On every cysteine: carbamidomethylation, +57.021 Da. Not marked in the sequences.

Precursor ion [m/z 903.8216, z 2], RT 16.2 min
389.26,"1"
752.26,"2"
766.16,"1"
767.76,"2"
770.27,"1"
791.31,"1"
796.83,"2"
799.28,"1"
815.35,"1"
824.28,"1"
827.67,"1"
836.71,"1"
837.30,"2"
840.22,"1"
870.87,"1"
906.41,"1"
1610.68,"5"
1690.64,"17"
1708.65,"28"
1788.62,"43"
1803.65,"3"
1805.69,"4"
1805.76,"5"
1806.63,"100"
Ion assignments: 770.27 -> b6, 752.26 -> b6-H2O, 1806.63 -> precursor
Possible peptides:
#1 EHQEMDEGS[Phospho]QS[Phospho]LEK [low, 60%]
#2 none of these [low, 40%]
Observed mass: 1805.629 Da

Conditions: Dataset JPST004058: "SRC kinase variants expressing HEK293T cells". This sample is of Homo sapiens origin. Recorded for this sample: strain: HEK293T; material: cell lysate; extract: TiO2 phosphopeptide enrichment. Digest: trypsin.